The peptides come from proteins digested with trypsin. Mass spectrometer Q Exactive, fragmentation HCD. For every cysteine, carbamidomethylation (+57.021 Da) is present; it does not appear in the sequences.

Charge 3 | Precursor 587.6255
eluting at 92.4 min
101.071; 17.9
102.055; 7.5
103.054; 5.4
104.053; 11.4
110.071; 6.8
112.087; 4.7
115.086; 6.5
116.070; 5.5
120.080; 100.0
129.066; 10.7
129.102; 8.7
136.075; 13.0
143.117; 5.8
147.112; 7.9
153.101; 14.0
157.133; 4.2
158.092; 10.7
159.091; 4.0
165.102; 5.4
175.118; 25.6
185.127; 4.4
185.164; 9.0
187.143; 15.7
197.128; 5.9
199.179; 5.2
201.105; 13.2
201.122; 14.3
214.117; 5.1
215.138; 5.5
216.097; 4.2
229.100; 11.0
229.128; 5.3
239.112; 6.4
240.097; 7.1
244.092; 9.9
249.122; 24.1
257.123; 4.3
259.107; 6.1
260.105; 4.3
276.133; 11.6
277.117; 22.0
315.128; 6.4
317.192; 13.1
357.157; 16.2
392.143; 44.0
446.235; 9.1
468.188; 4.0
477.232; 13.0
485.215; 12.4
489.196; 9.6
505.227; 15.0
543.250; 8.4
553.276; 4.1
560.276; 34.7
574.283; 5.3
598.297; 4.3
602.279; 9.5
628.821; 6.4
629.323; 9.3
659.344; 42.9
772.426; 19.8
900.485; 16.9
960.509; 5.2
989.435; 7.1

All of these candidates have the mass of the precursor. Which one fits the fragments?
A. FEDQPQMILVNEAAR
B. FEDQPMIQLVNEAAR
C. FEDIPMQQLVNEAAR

C = FEDIPMQQLVNEAAR.

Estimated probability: 99%
Peaks accounted for: imm. Q 101.071, imm. E 102.055, imm. M 104.053, imm. R-17 112.087, imm. F 120.080, y1-17 158.092, y1 175.118, internal-PM-28 201.105, internal-VN 214.117, internal-NE-28 216.097, internal-PM 229.100, y2-17 229.128, internal-NE 244.092, a2 249.122, internal-QQ 257.123, b2-18 259.107, internal-MQ 260.105, b2 277.117, internal-NEA 315.128, y3 317.192, internal-PMQ 357.157, b3 392.143, y4 446.235, a4 477.232, internal-PMQQ 485.215, b4 505.227, y5-17 543.250, y5 560.276, a5 574.283, internal-PMQQL 598.297, b5 602.279, y11^2 628.821, y11^2 13C 629.323, y6 659.344, y7 772.426, y8 900.485, b8 989.435